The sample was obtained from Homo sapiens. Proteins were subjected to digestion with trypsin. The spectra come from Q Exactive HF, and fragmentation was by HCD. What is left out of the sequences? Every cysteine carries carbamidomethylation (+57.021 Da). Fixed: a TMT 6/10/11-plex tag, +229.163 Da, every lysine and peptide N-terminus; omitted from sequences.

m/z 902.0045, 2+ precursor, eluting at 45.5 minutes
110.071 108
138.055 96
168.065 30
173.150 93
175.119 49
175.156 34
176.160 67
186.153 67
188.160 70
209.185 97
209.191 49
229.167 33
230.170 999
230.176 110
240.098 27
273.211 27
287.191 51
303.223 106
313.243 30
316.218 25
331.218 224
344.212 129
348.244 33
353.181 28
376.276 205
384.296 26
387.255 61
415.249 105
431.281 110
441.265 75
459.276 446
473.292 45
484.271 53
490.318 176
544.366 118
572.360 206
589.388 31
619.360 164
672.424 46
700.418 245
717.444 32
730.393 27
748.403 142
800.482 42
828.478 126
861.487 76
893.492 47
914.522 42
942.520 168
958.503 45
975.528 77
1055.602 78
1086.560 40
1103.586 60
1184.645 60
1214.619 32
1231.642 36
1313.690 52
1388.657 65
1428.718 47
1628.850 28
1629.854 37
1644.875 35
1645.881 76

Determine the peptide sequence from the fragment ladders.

The precursor, m/z 902.0045 with charge state 2+, has neutral mass 1801.994 Da.

y ladder (C-terminus first), start = water + proton (19.018):
y1 376.276: +357.258 = K(+229.16)
y2 490.318: +114.042 = N
y3 619.360: +129.042 = E
y4 748.403: +129.043 = E
y5 861.487: +113.084 = L/I
y6 975.528: +114.041 = N
y7 1103.586: +128.058 = Q
y8 1231.642: +128.056 = Q
From the last y ion to the whole peptide (MH+): 571.36 = a gap consistent with R + W, after taking off the terminal +229.16

The b ions, taken from the N-terminus, build up from a proton (1.007):
b1 331.218: +330.211 = T with the terminal +229.16
b2 459.276: +128.058 = Q
b3 572.360: +113.084 = L/I
b4 700.418: +128.058 = Q
b5 828.478: +128.060 = Q
b6 942.520: +114.042 = N
b7 1055.602: +113.082 = L/I
b8 1184.645: +129.043 = E
b9 1313.690: +129.045 = E
Step from the final b ion to the whole peptide (MH+ - H2O): 471.30 = a gap consistent with K(+229.16) + N

Answer: the peptide is TQLQQNIEENK, with calculated mass 1801.994 Da. These steps cannot tell L from I.

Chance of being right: 99%
Marked peaks:
ion	m/z
y1	376.276
y2	490.318
y3	619.360
y4	748.403
y5	861.487
y6	975.528
y7	1103.586
y8	1231.642
b1	331.218
b2	459.276
b3	572.360
b4	700.418
b5	828.478
b6	942.520
b7	1055.602
b8	1184.645
b9	1313.690
y2-NH3	473.292
y4-H2O	730.393
y6-NH3	958.503
y7-NH3	1086.560
y8-NH3	1214.619
b2-H2O	441.265
a1	303.223
a2	431.281
a3	544.366
a4	672.424
a5	800.482
a6	914.522
parent-NH3 2+	893.492
cleaved tag	230.170